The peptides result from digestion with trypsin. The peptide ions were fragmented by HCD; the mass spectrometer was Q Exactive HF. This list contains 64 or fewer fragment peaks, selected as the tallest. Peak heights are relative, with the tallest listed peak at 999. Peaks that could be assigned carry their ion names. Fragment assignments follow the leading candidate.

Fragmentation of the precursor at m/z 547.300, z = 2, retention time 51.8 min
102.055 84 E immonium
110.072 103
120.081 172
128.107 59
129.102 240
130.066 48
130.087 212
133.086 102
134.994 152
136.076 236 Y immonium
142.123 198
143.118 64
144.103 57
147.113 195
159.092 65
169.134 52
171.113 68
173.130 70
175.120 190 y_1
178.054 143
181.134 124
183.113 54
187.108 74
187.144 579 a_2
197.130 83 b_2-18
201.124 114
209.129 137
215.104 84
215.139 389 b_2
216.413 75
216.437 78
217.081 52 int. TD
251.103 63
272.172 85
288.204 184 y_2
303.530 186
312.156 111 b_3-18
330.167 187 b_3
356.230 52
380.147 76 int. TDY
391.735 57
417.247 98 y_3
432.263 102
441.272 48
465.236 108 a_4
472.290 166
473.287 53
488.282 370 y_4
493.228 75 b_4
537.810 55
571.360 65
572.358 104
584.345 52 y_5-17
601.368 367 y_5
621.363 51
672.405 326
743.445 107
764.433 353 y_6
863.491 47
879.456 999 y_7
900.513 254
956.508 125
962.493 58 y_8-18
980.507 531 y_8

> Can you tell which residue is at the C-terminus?
That is arginine (R).

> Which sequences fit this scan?
ITDYLAELR
Confidence: 99%

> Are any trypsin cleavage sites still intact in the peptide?
Missed cleavages: none.